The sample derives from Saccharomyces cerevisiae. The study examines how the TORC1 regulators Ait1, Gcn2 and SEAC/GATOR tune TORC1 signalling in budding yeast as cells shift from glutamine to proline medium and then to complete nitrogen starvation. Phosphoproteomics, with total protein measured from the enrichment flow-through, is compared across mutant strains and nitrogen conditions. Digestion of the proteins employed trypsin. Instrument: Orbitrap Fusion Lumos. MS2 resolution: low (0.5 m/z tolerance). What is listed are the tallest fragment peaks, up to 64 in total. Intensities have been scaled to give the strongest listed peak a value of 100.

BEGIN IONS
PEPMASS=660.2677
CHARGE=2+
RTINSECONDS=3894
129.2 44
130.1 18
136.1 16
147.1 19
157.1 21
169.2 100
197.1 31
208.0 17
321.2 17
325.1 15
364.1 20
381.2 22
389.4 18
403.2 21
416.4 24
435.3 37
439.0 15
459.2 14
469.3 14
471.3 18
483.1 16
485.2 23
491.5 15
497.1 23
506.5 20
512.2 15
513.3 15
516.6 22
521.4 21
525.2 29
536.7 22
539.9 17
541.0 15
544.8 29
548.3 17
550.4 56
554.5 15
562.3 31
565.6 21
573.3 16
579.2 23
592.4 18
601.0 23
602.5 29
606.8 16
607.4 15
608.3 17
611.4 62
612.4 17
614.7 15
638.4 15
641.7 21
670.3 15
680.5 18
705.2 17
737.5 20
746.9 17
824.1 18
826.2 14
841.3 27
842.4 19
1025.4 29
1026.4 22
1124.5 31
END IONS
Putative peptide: PVS[Phospho]DSGFDNSSK
ID confidence: 95%
Mods: phosphorylation on S3
Chemical formula: C51H79N14O25P
Monoisotopic mass: 1318.5078 Da
Error: +9.8 ppm
Protein match: Uridine permease (FUI1, P38196)
Residues: 2-13
Order not shown by the fragments: P1-V2, S5-F7
Fragment assignments: 147.1: y1, 321.2: y3, 435.3: y4, 550.4: y5, 841.3: y8, 562.3: y10(2+), 197.1: b2, 364.1: b3, 129.2: y1-18, 1025.4: y10-98, 1124.5: y11-98, 381.2: b4-98, 548.3: b5-18, 525.2: b6-98, 169.2: a2, 611.4: prec-98(2+), 842.4: y8 M+1, 1026.4: y10-98 M+1